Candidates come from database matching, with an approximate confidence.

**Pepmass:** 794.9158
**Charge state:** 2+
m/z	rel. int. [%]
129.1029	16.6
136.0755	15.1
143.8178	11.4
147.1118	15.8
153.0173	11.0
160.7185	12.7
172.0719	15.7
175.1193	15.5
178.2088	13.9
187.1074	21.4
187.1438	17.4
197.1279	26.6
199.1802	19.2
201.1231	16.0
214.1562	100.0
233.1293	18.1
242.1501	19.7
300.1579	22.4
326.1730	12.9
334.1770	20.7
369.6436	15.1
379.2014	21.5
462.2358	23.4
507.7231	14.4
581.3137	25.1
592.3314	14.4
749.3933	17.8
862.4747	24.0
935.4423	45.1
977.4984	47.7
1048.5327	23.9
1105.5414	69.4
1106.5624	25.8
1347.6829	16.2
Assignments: 147.1118 = y_1 +K; 379.2014 = y_3 +TM; 749.3933 = y_6 +EQI; 862.4747 = y_7 +L; 977.4984 = y_8 +N[Deamidated]; 1048.5327 = y_9 +A; 1105.5414 = y_10 +G; 1347.6829 = y_12 +LE; 242.1501 = b_2 +QI; 129.1029 = y_1-H2O; 214.1562 = a_2; 300.1579 = internal LEG
Interpretation: QILEGAN[Deamidated]LEQITMK
Match probability: 99%
Modified residues: deamidation on N7; Theoretical neutral mass: 1587.8178 Da; Matched intensity: 49%; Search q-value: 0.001; Order taken from the database: Q1-I2, L3-E4, E9-I11, T12-M13

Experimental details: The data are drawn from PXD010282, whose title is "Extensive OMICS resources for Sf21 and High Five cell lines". The study covers Spodoptera frugiperda and Trichoplusia ni. Sample details: strain: High Five; material: cells; extract: tryptic peptides, high pH reversed-phase prefractionated; method: MaxQuant Andromeda peak list, HCD FTMS. Enzyme used for proteolysis: trypsin. These are deconvoluted peaks, so an ion of higher charge, the precursor included, can appear at its 1+ m/z.